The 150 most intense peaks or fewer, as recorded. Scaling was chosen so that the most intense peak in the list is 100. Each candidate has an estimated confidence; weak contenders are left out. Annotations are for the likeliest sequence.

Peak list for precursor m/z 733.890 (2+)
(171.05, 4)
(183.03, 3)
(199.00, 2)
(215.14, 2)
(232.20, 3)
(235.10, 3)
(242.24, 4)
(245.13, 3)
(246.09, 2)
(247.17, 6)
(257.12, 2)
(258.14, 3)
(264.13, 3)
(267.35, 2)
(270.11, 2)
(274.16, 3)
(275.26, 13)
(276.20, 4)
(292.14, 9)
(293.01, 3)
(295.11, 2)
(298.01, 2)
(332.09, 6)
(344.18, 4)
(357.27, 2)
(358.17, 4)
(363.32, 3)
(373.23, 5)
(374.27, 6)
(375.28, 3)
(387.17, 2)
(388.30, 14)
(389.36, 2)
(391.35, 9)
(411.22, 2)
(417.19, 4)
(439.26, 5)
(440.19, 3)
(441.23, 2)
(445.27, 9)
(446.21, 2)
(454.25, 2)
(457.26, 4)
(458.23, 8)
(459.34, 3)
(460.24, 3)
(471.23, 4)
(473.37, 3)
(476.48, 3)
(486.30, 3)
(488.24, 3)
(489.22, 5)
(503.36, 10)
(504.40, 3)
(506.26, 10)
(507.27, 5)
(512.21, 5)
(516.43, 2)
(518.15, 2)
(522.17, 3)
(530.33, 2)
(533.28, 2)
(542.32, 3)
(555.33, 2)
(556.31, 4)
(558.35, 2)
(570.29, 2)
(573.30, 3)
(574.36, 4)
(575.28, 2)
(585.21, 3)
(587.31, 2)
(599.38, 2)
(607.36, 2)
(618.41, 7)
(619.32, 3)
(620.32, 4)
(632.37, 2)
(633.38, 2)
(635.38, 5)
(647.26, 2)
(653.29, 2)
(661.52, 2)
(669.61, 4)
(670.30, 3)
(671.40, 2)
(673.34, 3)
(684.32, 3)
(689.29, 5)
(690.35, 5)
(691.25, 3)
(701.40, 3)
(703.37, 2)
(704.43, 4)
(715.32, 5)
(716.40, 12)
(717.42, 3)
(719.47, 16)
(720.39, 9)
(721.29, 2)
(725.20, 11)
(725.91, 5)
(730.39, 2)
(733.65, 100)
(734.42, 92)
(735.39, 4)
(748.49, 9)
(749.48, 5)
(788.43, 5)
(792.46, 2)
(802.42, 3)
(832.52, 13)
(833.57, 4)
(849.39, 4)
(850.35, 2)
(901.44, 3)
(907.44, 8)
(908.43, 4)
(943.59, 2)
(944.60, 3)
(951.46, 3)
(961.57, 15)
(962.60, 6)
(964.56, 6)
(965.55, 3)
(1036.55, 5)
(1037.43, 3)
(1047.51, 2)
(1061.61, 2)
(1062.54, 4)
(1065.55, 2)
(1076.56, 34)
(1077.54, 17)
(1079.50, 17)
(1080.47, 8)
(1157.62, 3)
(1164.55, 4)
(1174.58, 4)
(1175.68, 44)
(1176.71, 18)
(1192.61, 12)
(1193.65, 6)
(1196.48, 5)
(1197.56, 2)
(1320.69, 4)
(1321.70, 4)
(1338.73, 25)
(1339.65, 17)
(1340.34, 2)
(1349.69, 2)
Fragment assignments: y2 +KK = 275.26, y3 +L = 388.30, y4 +D = 503.36, y5 +D = 618.41, y6 +T = 719.47, y7 +I = 832.52, y8 +E = 961.57, y9 +D = 1076.56, y10 +V = 1175.68, y11 +Y = 1338.73, b2 +KY = 292.14, b3 +V = 391.35, b4 +D = 506.26, b5 +E = 635.38, b6 +I = 748.49, b7 +T = 849.39, b8 +D = 964.56, b9 +D = 1079.50, b10 +L = 1192.61, b11 +K = 1320.69, y4-NH3 = 486.30, y6-H2O = 701.40, y8-H2O = 943.59, y8-NH3 = 944.60, y10-H2O = 1157.62, y11-NH3 = 1321.70, b2-H2O = 274.16, b3-H2O = 373.23, b3-NH3 = 374.27, b4-H2O = 488.24, b4-NH3 = 489.22, b6-H2O = 730.39, b9-H2O = 1061.61, b9-NH3 = 1062.54, b10-H2O = 1174.58, a2 = 264.13, a3 = 363.32, a5 = 607.36, prec-H2O++ = 725.20, y3 iso1 = 389.36, y4 iso1 = 504.40, y5 iso1 = 619.32, y6 iso1 = 720.39, b6 iso1 = 749.48, y7 iso1 = 833.57, b7 iso1 = 850.35, y8 iso1 = 962.60, b8 iso1 = 965.55, y9 iso1 = 1077.54, b9 iso1 = 1080.47, y10 iso1 = 1176.71, b10 iso1 = 1193.65, y11 iso1 = 1339.65
Proposed peptide: KYVDEITDDLKK
How sure: 99%
PTMs: none
Calculated monoisotopic mass: 1465.7664 Da
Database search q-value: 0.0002
Order taken from the database: none

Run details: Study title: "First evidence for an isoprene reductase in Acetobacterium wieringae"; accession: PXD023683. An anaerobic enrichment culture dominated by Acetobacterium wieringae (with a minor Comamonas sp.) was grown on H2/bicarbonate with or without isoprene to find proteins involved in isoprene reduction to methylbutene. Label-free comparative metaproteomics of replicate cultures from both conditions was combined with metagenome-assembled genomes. Conditions of this sample: organism: enrichment culture (Acetobacterium wieringae and Comamonas sp.); material: cells; medium: H2/bicarbonate minimal medium; treatment: no isoprene; time: 10 days. Peptides were produced with trypsin as the protease. Run on Orbitrap Fusion Lumos, fragmented with HCD. MS2 resolution: low (0.5 m/z tolerance).